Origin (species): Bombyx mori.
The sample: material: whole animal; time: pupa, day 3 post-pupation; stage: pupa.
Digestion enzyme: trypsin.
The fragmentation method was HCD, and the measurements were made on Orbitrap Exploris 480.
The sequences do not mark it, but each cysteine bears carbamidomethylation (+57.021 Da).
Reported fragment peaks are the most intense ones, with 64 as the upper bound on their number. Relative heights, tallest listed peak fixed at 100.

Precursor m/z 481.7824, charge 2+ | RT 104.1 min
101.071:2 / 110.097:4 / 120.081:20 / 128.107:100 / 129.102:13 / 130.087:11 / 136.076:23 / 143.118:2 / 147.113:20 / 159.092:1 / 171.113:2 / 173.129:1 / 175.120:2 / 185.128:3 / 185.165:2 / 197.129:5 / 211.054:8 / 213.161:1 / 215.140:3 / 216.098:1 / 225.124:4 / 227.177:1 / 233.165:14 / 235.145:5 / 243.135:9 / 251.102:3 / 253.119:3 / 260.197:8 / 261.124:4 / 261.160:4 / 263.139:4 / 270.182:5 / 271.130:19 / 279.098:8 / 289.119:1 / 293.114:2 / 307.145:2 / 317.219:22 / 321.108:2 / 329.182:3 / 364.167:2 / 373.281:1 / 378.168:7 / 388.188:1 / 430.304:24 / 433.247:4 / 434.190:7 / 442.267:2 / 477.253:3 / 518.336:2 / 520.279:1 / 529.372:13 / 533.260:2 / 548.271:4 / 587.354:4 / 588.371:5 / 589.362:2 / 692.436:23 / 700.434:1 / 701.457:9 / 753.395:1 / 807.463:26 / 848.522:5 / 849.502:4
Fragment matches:
* 147.113 = y_1 +K
* 260.197 = y_2 +L
* 317.219 = y_3 +G
* 430.304 = y_4 +L
* 529.372 = y_5 +V
* 692.436 = y_6 +Y
* 807.463 = y_7 +D
* 271.130 = b_2 +(+42.01)-LD
* 434.190 = b_3 +Y
* 533.260 = b_4 +V
* 129.102 = y_1-H2O
* 130.087 = y_1-NH3
* 253.119 = b_2-H2O
* 128.107 = a_1
* 243.135 = a_2
* 143.118 = int LG-CO
* 171.113 = int LG
* 185.165 = int VL-CO
* 213.161 = int VL
* 235.145 = int YV-CO
* 251.102 = int DY-CO
* 263.139 = int YV
* 270.182 = int VLG
* 279.098 = int DY
* 378.168 = int DYV
* 433.247 = int YVLG
* 136.076 = immonium Y
Sequence: (+42.01)-LDYVLGLK, probability 0.85
Modifications: acetylation on the N-terminus | Mass error: +1.9 ppm | Explained intensity: 73% | Cleavages seen: 7 of 7 | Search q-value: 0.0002 | Protein match: Small ribosomal subunit protein uS4 (RpS9, Q5UAN5) | Protein positions: 95-102